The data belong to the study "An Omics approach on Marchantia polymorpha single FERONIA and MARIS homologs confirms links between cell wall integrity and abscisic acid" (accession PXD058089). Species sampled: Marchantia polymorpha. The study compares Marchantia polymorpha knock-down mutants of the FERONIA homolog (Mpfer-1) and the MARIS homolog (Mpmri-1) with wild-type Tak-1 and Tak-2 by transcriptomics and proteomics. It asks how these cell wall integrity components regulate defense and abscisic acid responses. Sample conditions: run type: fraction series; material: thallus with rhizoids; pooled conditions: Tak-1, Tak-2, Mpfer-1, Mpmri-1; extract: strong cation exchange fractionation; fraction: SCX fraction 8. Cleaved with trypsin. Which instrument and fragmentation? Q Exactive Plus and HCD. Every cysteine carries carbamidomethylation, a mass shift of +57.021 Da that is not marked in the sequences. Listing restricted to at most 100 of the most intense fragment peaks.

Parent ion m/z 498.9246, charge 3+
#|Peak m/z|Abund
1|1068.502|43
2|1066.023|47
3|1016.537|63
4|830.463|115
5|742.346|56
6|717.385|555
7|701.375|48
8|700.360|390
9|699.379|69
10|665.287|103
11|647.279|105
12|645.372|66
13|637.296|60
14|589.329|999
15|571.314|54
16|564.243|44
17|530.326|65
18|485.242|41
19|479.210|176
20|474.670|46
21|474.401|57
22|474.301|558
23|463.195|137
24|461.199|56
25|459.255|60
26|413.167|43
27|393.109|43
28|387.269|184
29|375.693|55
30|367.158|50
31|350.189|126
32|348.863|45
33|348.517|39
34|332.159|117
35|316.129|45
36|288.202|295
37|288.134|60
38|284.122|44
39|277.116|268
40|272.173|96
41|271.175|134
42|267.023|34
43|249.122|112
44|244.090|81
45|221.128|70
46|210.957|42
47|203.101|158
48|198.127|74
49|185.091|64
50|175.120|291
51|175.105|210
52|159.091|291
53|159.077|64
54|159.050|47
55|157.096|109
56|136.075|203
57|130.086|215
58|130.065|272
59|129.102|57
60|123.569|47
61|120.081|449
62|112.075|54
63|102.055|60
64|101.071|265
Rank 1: TTFEWLQDSVLR - 99%
Modified residues: none | Formula: C68H103N17O21 | Calculated mass: 1493.7514 Da | Error: +0.4 ppm | Backbone bonds with an ion: 9 of 11 | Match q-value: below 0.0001 | Protein: Phospholipase A1 (AXG93_223s1230, A0A176W5H7) | Measured neutral mass: 1493.752 Da | Residues whose order the peaks leave open: F3-E4
Labelled peaks: y5 = 589.329 | y4 = 474.301 | y6 = 717.385 | immonium F = 120.081 | y6-NH3 = 700.360 | y2 = 288.202 | immonium W = 159.091 | y1 = 175.120 | int(FE) = 277.116 | immonium Q = 101.071 | a2 = 175.105 | y3 = 387.269 | b4 = 479.210 | b2 = 203.101 | int(FEW) = 463.195 | y2-NH3 = 271.175 | y6-H2O^2 = 350.189 | b3-H2O = 332.159 | y7 = 830.463 | int(TF) = 249.122 | b5-H2O = 647.279 | b5 = 665.287 | int(QD) = 244.090 | int(TF-CO) = 221.128 | y6-H2O = 699.379 | b2-H2O = 185.091 | y8 = 1016.537 | immonium E = 102.055 | a5 = 637.296 | int(EW-CO) = 288.134 | b4-H2O = 461.199 | y5-H2O = 571.314 | int(EW) = 316.129 | int(TFEW) = 564.243